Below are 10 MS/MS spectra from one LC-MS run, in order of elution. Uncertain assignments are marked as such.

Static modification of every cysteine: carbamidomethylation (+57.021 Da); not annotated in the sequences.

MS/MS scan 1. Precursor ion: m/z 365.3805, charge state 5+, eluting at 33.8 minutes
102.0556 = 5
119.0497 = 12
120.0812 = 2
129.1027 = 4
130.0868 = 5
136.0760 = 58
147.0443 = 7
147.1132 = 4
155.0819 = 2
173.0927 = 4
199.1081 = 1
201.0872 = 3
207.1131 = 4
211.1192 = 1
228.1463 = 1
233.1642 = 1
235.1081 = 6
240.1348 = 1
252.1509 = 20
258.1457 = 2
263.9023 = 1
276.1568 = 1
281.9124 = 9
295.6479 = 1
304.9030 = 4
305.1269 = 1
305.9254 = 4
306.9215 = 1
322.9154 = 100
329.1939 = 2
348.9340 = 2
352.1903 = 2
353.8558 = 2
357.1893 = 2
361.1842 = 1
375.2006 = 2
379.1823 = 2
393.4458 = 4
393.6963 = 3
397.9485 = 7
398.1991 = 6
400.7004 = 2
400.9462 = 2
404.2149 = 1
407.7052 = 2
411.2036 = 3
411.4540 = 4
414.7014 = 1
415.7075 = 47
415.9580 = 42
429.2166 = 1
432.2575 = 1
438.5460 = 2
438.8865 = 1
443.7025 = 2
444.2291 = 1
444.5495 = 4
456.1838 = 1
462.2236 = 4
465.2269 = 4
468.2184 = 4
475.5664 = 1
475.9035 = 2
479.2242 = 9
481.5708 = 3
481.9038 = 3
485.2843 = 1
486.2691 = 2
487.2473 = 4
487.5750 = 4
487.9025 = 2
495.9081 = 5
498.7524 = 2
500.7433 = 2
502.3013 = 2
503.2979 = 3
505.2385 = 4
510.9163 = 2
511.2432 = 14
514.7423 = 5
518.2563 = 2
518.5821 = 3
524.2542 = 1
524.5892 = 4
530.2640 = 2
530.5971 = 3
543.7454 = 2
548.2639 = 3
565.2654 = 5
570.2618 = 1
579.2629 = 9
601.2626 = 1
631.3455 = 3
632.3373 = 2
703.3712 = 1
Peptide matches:
1) YAEERDRAEAEAREK 0.99
Mods: none
Explained intensity: 25%
Neutral mass: 1821.866 Da
Fragment ions: 136.0760 immonium Y; 252.1509 y4^2; 235.1081 b2; 130.0868 y1-17; 102.0556 immonium E; 487.2473 y12^3; 147.1132 y1; 129.1027 y1-18; 207.1131 a2; 503.2979 y4; 530.5971 y13^3 13C; 258.1457 y2-18; 632.3373 y5; 530.2640 y13^3; 352.1903 y6^2; 486.2691 y4-17; 357.1893 internal RAE; 353.8558 y9^3; 407.7052 y7-18^2; 444.2291 y11^3; 432.2575 y3; 703.3712 y6; 276.1568 y2; 485.2843 y4-18

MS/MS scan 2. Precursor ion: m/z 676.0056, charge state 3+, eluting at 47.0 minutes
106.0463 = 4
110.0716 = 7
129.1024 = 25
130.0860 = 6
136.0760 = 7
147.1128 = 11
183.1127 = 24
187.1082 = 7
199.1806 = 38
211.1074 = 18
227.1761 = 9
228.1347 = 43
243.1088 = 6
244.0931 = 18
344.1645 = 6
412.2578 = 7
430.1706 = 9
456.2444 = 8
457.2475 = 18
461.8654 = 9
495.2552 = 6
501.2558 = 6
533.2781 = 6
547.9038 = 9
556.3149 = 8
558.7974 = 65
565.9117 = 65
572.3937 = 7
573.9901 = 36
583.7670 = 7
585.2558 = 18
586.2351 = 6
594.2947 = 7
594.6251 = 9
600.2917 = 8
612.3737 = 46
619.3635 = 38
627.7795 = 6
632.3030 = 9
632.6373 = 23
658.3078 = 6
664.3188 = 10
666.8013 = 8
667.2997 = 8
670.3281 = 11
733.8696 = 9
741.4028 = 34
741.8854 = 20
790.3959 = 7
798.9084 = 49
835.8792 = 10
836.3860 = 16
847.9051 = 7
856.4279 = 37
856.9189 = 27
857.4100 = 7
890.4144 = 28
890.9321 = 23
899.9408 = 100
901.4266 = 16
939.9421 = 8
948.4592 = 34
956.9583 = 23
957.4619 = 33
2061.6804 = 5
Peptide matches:
1) LNSN[Deamidated]DEDIHTANERRLK 0.99
Mods: deamidation on N4
Explained intensity: 43%
Organism: Homo sapiens
Neutral mass: 2024.995 Da
Fragment ions: 899.9408 y15^2; 798.9084 y13^2; 228.1347 b2; 619.3635 y10^2; 856.4279 y14^2; 741.4028 y12^2; 948.4592 y16-17^2; 957.4619 y16^2 13C; 129.1024 y1-18; 956.9583 y16^2; 890.9321 y15-18^2; 211.1074 b2-17; 147.1128 y1; 670.3281 prec-17^3; 600.2917 y15^3; 790.3959 y13-17^2; 572.3937 y4; 110.0716 immonium H; 847.9051 y14-17^2; 130.0860 y1-17

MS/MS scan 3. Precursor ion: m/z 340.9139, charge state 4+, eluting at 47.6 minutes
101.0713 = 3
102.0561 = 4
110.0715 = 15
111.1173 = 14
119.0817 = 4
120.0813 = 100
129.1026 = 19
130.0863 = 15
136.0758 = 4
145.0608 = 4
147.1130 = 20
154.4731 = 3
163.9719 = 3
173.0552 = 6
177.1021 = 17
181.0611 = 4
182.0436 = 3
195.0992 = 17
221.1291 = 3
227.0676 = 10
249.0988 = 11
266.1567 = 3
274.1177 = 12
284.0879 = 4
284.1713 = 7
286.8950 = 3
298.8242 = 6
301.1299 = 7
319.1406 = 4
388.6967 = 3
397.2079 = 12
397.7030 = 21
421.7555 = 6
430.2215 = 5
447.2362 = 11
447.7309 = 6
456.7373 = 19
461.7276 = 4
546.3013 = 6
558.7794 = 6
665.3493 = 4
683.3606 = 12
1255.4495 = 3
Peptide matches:
1) EN[Deamidated]GFTQHVYHK 0.99
Mods: deamidation on N2
Explained intensity: 68%
Organism: Homo sapiens
Neutral mass: 1359.626 Da
Fragment ions: 120.0813 immonium F; 397.7030 y6-17^2; 147.1130 y1; 129.1026 y1-18; 456.7373 y7^2; 110.0715 immonium H; 130.0863 y1-17; 683.3606 y5; 447.2362 y3; 227.0676 b2-18; 301.1299 internal YH; 284.1713 y2; 447.7309 y7-18^2; 546.3013 y4; 558.7794 y9^2; 173.0552 internal N[Deamidated]G; 145.0608 internal N[Deamidated]G-28; 136.0758 immonium Y; 284.0879 b3-18; 102.0561 a1; 101.0713 immonium Q

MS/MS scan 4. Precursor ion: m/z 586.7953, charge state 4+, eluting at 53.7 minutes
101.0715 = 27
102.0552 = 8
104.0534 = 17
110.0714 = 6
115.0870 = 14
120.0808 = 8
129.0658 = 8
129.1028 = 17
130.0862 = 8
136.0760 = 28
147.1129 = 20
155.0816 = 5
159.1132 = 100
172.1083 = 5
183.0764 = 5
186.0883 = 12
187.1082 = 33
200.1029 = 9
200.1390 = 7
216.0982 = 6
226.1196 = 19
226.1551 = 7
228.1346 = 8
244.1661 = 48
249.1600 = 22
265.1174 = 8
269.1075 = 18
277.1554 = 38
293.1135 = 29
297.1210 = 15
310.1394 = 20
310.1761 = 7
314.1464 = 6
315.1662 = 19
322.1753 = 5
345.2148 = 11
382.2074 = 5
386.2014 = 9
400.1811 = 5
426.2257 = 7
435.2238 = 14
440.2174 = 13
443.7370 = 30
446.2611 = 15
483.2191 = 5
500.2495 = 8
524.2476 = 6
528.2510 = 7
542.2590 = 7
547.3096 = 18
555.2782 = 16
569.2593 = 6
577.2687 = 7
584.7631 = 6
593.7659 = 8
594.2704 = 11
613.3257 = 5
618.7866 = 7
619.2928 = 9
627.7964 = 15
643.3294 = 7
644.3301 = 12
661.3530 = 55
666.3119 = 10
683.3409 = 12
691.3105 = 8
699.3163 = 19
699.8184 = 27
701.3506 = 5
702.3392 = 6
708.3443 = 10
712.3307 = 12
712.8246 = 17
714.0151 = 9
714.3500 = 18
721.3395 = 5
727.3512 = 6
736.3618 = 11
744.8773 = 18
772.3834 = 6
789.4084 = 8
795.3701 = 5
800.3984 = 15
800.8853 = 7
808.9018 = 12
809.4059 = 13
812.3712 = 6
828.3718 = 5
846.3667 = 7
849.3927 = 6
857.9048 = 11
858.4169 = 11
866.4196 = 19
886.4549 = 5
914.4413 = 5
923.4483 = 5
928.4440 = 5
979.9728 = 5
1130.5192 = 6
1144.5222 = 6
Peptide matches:
1) SVQANLDQSQRGSSPQNTTTPK 0.99
Mods: none
Explained intensity: 54%
Organism: Homo sapiens
Neutral mass: 2343.152 Da
Fragment ions: 159.1132 a2; 661.3530 y6; 244.1661 y2; 187.1082 b2; 443.7370 y8^2; 101.0715 immonium Q; 147.1129 y1; 866.4196 y16^2; 226.1196 internal PQ; 315.1662 b3; 744.8773 y14^2; 547.3096 y5; 129.1028 y1-18; 800.3984 y15-17^2; 446.2611 y4; 435.2238 y8-17^2; 809.4059 y15^2 13C; 644.3301 y6-17; 808.9018 y15^2; 186.0883 internal AN; 345.2148 y3; 736.3618 y14-17^2; 857.9048 y16-17^2; 386.2014 b4; 200.1029 internal QA; 789.4084 y7; 228.1346 internal VQ; 130.0862 y1-17; 500.2495 b5; 643.3294 y6-18; 200.1390 internal VQ-28; 542.2590 internal PQNTT; 226.1551 y2-18; 314.1464 internal QAN; 772.3834 y7-17; 216.0982 internal QS; 172.1083 internal QA-28; 701.3506 y13^2; 721.3395 b14-17^2; 613.3257 b6; 483.2191 b5-17; 400.1811 internal SSPQ; 979.9728 y18^2; 914.4413 y17-17^2; 322.1753 y6-18^2; 886.4549 y8

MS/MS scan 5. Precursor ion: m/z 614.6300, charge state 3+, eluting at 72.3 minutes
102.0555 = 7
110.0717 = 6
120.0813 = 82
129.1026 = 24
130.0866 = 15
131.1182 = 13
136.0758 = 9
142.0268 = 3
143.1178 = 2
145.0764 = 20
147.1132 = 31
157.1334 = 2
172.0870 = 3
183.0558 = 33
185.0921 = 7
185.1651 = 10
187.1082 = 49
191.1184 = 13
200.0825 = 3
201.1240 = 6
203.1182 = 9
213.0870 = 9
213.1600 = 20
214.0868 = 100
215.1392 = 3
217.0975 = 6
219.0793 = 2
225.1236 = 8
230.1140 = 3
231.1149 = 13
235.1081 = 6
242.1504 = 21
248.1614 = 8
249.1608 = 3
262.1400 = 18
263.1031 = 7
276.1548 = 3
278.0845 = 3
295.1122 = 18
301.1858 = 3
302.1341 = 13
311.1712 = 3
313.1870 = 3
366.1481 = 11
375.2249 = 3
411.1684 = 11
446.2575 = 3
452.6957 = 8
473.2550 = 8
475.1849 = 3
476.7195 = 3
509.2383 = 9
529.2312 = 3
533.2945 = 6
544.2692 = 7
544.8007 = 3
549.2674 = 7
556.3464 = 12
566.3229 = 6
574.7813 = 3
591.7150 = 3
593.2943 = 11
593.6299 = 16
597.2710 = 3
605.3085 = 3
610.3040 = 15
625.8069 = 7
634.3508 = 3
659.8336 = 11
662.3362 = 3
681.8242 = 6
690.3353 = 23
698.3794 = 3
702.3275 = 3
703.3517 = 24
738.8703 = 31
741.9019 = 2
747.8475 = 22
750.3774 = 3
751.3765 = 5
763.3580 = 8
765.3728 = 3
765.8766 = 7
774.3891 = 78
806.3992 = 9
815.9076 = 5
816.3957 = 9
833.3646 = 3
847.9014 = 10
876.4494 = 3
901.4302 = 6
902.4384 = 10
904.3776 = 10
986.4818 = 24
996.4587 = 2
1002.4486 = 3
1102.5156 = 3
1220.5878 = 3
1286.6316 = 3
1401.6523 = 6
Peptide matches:
1) FM[Oxidation]AASVASTNRDEALDK 0.99
Mods: oxidation on M2
Explained intensity: 41%
Organism: Homo sapiens
Neutral mass: 1840.868 Da
Fragment ions: 120.0813 immonium F; 774.3891 y15^2; 147.1132 y1; 738.8703 y14^2; 703.3517 y13^2; 129.1026 y1-18; 690.3353 y6; 295.1122 b2; 262.1400 y2; 593.6299 prec-64^3 13C; 130.0866 y1-17; 610.3040 y11^2; 231.1149 b2-64; 593.2943 prec-64^3; 366.1481 b3; 659.8336 y12^2; 847.9014 y16^2; 102.0555 immonium E; 765.8766 y15-17^2; 815.9076 y16-64^2; 574.7813 y10^2; 230.1140 internal AAS; 446.2575 y4; 375.2249 y3; 996.4587 b10

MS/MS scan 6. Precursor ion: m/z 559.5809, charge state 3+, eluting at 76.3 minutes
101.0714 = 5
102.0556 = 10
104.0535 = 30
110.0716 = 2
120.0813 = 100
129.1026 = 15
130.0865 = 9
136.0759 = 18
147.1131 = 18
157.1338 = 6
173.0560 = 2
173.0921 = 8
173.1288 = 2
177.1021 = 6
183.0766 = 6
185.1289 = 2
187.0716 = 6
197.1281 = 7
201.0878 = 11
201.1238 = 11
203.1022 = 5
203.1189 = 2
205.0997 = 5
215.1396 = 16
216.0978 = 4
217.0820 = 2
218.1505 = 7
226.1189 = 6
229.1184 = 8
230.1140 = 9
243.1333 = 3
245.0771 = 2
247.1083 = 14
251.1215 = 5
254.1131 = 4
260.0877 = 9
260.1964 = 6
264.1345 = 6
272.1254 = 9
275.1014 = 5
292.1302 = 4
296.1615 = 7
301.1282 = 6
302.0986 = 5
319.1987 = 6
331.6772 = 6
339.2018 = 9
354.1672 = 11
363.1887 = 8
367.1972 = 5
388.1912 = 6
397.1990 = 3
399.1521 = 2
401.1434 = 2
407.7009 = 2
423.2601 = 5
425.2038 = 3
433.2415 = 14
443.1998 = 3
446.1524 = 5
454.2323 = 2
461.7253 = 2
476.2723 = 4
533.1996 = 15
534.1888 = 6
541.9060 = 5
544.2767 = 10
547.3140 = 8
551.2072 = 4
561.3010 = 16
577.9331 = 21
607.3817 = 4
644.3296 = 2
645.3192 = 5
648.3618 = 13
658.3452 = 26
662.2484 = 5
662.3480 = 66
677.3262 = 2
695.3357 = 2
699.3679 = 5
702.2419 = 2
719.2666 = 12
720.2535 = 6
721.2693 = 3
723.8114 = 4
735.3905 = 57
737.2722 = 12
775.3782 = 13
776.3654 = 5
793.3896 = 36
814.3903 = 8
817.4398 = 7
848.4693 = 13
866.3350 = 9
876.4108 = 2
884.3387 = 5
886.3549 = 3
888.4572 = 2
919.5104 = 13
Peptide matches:
1) QYSGDEGFMTQNTAK 0.99
Mods: none
Explained intensity: 59%
Organism: Homo sapiens
Neutral mass: 1675.721 Da
Fragment ions: 120.0813 immonium F; 662.3480 y6; 793.3896 y7; 104.0535 immonium M; 147.1131 y1; 136.0759 immonium Y; 561.3010 y5; 129.1026 y1-18; 533.1996 b5-18; 433.2415 y4; 775.3782 y7-18; 719.2666 b7-18; 737.2722 b7; 201.1238 y2-17; 102.0556 immonium E; 544.2767 y5-17; 230.1140 internal TQ; 260.0877 internal SGD; 866.3350 b8-18; 130.0865 y1-17; 173.0921 internal TA; 218.1505 y2; 187.0716 internal EG; 534.1888 b5-17; 720.2535 b7-17; 264.1345 a2; 388.1912 y7-18^2; 319.1987 y3; 331.6772 y6^2; 177.1021 internal GF-28; 205.0997 internal GF; 662.2484 b6-18; 776.3654 y7-17; 101.0714 a1; 884.3387 b8; 645.3192 y6-17; 302.0986 internal GDE; 275.1014 b2-17; 292.1302 b2; 551.2072 b5; 216.0978 internal NT; 397.1990 y7^2; 245.0771 internal DE; 461.7253 y8-18^2; 217.0820 internal DE-28; 173.0560 internal GD

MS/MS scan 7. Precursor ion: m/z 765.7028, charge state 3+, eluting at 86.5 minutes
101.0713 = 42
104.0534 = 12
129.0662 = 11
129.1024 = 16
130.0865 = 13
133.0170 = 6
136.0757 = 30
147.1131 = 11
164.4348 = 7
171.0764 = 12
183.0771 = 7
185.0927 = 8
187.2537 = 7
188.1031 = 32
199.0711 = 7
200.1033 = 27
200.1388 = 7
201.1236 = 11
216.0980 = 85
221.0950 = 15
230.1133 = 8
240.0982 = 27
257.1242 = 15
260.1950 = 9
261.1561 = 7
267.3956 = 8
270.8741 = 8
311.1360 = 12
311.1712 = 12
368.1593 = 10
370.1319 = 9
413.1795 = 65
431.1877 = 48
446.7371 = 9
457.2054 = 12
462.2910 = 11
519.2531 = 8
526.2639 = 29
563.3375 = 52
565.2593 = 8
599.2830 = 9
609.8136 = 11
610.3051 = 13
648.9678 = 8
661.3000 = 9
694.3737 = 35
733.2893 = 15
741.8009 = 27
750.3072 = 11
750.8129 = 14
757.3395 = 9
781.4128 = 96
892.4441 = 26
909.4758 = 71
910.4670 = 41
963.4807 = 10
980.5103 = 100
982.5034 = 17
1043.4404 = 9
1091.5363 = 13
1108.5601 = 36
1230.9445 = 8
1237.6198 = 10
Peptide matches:
1) NTNTINN[Deamidated]GTQQQAQSMTTTIK 0.70
2) NTNTIN[Deamidated]NGTQQQAQSMTTTIK 0.10
3) NTNTINNGTQ[Deamidated]QQAQSMTTTIK 0.10
4) NTNTINNGTQQ[Deamidated]QAQSMTTTIK 0.05
Organism: Homo sapiens
Neutral mass: 2294.087 Da
Fragment ions for the leading candidate: 980.5103 y9; 781.4128 y7; 216.0980 b2; 909.4758 y8; 413.1795 b4-18; 563.3375 y5; 431.1877 b4; 101.0713 immonium Q; 1108.5601 y10; 694.3737 y6; 188.1031 a2; 526.2639 b5-18; 200.1033 internal QA; 892.4441 y8-17; 129.1024 y1-18; 257.1242 internal QQ; 610.3051 y11-17^2; 130.0865 y1-17; 1091.5363 y10-17; 104.0534 immonium M; 147.1131 y1; 609.8136 y11-18^2; 462.2910 y4; 963.4807 y9-17; 260.1950 y2; 230.1133 internal TQ; 199.0711 b2-17

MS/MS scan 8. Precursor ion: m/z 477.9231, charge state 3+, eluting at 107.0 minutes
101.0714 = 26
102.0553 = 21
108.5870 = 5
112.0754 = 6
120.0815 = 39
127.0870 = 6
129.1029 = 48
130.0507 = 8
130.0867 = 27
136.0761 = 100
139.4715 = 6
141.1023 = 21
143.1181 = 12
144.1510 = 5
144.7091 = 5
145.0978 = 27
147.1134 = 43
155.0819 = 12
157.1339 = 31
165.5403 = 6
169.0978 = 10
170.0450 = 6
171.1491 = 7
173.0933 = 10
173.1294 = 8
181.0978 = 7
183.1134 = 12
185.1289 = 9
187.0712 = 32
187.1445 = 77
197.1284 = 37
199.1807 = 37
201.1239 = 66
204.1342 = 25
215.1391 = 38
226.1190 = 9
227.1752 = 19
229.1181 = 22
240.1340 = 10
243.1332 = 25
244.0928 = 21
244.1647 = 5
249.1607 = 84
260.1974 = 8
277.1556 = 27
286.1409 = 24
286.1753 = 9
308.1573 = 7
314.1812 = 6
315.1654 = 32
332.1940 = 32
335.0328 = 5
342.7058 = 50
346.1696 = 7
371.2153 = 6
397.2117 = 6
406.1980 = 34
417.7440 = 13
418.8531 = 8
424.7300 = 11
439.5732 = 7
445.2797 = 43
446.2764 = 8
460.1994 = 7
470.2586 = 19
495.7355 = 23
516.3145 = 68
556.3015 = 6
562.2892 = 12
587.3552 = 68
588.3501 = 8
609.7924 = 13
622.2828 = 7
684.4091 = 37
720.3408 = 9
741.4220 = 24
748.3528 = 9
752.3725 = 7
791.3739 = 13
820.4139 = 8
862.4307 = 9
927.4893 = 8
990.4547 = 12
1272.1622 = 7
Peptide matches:
1) YIEVGEGPAALQGK 0.99
Mods: none
Explained intensity: 67%
Organism: Homo sapiens
Neutral mass: 1430.747 Da
Fragment ions: 136.0761 immonium Y; 249.1607 a2; 587.3552 y6; 516.3145 y5; 201.1239 internal EV-28; 342.7058 y7^2; 129.1029 y1-18; 445.2797 y4; 147.1134 y1; 215.1391 internal IE-28; 684.4091 y7; 406.1980 b3; 187.0712 internal GE; 332.1940 y3; 315.1654 y3-17; 157.1339 internal AL-28; 277.1556 b2; 130.0867 y1-17; 101.0714 immonium Q; 243.1332 internal IE; 204.1342 y2; 741.4220 y8; 286.1409 internal EVG; 229.1181 internal EV; 102.0553 immonium E; 141.1023 internal PA-28; 244.0928 internal GEG; 155.0819 internal GP; 562.2892 b5; 240.1340 internal PAA; 169.0978 internal PA; 185.1289 internal AL; 748.3528 b7; 226.1190 internal GPA; 927.4893 y10; 314.1812 y3-18; 127.0870 internal GP-28; 371.2153 y8^2

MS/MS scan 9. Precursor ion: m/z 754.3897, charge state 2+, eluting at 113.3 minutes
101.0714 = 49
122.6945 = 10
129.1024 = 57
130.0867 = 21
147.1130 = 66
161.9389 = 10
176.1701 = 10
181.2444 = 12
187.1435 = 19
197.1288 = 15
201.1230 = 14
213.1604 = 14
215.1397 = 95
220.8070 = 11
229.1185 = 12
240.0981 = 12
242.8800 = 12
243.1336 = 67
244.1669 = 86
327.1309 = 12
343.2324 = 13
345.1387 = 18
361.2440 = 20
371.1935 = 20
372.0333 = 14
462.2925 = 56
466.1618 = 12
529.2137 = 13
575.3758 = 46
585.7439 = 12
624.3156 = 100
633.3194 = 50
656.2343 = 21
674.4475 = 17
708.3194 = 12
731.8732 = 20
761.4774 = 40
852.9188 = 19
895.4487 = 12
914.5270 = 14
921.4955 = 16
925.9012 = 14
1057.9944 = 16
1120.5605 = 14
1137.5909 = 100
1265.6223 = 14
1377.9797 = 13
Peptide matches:
1) LEQN[Deamidated]TCSVITTLK 0.99
Mods: deamidation on N4
Explained intensity: 67%
Organism: Homo sapiens
Neutral mass: 1506.765 Da
Fragment ions: 1137.5909 y10; 624.3156 y11-18^2; 215.1397 a2; 243.1336 b2; 147.1130 y1; 129.1024 y1-18; 462.2925 y4; 633.3194 y11^2; 101.0714 immonium Q; 575.3758 y5; 761.4774 y7; 130.0867 y1-17; 361.2440 y3; 371.1935 b3; 345.1387 internal QN[Deamidated]T; 674.4475 y6; 921.4955 y8; 1120.5605 y10-17; 213.1604 internal VI; 343.2324 y3-18; 327.1309 internal QN[Deamidated]T-18

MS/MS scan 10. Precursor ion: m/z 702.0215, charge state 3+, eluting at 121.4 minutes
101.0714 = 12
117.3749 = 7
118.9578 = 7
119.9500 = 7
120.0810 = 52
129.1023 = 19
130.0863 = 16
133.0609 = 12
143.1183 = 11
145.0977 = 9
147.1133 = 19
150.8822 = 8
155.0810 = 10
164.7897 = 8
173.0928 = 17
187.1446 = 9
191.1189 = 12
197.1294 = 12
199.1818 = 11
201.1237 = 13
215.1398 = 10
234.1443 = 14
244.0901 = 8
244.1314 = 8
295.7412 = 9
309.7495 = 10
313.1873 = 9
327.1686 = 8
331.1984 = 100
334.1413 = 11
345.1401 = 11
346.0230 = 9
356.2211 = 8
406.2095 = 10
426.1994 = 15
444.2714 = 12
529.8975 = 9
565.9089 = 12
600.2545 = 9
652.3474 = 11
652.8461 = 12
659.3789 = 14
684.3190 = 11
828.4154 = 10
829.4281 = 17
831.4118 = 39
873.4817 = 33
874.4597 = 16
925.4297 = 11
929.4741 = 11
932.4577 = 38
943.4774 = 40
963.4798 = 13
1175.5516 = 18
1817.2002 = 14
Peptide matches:
1) ATDGVTLTGIN[Deamidated]QTGDQSLPSK 0.65
2) ATDGVTLTGINQ[Deamidated]TGDQSLPSK 0.25
Organism: Homo sapiens
Neutral mass: 2103.043 Da
Fragment ions for the leading candidate: 331.1984 y3; 831.4118 y8; 932.4577 y9; 147.1133 y1; 129.1023 y1-18; 1175.5516 y11; 173.0928 b2; 130.0863 y1-17; 426.1994 b5-18; 659.3789 y6; 234.1443 y2; 101.0714 immonium Q; 345.1401 b4; 155.0810 b2-18; 313.1873 y3-18; 145.0977 a2

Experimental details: Sample origin: Homo sapiens. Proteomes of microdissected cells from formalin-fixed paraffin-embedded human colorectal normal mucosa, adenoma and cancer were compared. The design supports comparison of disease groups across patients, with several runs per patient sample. Recorded for this sample: material: colorectal tissue, microdissected cells (FFPE); clinical group: adenoma. Digestion of the proteins employed trypsin. The fragmentation method was HCD.